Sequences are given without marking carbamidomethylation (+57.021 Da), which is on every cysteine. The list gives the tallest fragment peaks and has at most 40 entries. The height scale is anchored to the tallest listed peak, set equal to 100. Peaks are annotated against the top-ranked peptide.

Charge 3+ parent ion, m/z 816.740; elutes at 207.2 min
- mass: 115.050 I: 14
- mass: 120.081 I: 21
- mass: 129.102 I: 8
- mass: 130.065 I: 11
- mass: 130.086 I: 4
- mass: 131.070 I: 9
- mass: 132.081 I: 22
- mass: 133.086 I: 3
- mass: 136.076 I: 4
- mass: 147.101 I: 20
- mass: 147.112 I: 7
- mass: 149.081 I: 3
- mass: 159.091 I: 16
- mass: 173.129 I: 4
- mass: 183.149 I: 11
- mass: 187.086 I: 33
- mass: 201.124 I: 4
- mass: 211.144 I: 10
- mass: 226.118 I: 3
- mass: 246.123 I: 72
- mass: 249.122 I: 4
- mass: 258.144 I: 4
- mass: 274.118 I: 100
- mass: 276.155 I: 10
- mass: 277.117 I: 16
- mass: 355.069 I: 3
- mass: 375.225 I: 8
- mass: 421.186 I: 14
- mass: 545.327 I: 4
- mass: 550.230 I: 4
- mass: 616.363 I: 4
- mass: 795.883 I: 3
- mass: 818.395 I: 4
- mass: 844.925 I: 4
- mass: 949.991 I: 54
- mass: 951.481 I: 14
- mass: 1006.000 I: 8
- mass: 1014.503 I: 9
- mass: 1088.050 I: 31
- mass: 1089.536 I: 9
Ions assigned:
120.081	immonium F
129.102	y1-H2O
130.086	y1-NH3
147.112	y1
159.091	immonium W
183.149	internal-PL-CO
211.144	internal-PL
246.123	a2
249.122	internal-FE-CO
258.144	y2-H2O
274.118	b2
276.155	y2
277.117	internal-FE
375.225	y3
421.186	b3
545.327	y5
550.230	b4
616.363	y6
844.925	y14(2+)
949.991	y16(2+)
1006.000	y17-NH3(2+)
1014.503	y17(2+)
1088.050	y18(2+)
Call: SWFEPLVEDMQRQWAGLVEK [probable, 90%]
Modified residues: none
Measured neutral mass: 2447.198 Da

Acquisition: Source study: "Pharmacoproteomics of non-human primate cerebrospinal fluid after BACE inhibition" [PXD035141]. The analysed material came from Macaca mulatta. Conditions of this sample: material: cerebrospinal fluid. The sample was digested using trypsin. MS instrument: Q Exactive | fragmentation: HCD.